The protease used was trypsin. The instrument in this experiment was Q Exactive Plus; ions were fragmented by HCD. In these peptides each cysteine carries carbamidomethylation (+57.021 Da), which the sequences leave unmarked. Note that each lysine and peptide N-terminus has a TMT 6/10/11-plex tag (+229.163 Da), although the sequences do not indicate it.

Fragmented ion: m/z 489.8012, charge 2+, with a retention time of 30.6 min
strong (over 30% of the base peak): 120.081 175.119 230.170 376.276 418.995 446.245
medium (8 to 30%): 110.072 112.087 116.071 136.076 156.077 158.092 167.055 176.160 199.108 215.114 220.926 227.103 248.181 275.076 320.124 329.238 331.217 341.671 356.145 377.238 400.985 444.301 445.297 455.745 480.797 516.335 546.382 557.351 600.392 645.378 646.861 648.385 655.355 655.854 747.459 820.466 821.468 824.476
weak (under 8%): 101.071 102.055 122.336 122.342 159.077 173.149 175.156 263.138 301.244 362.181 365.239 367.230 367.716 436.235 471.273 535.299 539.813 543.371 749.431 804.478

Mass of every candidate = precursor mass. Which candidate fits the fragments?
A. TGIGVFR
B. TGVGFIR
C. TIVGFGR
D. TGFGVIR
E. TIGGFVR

Candidate C.

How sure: confident, 99%
Peak labels: immonium R-NH3 112.087, immonium F 120.081, y1-NH3 158.092, y1 175.119, y2-NH3 215.114, whole tag 230.170, b1 331.217, y3-NH3 362.181, y4 436.235, b2 444.301, prec-H2O++ 480.797, y5 535.299, b3 543.371, b4 600.392, y6 648.385, b5 747.459, b6 804.478